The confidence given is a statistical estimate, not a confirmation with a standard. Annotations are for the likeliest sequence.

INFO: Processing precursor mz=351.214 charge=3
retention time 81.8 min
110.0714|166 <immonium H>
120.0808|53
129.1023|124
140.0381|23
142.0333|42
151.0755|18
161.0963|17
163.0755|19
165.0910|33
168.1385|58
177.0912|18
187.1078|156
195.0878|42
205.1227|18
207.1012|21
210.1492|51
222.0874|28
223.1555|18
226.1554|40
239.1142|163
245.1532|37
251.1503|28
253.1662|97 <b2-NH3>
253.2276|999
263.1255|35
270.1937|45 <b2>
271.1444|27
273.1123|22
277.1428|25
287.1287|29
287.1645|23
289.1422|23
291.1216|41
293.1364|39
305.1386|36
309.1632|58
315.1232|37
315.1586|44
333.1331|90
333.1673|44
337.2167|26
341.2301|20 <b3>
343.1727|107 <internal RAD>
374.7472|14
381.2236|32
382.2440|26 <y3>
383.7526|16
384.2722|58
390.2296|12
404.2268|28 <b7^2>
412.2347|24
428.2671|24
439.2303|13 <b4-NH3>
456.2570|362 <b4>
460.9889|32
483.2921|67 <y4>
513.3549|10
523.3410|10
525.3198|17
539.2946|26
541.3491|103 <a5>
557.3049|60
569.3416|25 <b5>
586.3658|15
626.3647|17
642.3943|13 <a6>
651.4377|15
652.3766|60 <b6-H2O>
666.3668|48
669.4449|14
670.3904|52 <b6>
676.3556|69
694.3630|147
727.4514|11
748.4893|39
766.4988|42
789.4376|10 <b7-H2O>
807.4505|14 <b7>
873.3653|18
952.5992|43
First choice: IRADLTHLL [confident]
Molecular formula: C47H82N14O13; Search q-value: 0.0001; Source protein: Exportin-4 (XPO4, Q9C0E2); Order taken from the database: I1-R2

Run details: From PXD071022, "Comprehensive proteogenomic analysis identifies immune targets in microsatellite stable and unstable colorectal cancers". The sample was taken from Homo sapiens. Conditions of this sample: material: primary tumor tissue (colon); clinical group: colorectal adenocarcinoma; extract: HLA class I peptides (W6/32 immunoprecipitation). Digestion: none; peptides measured without protease treatment. Spectra from Orbitrap Ascend.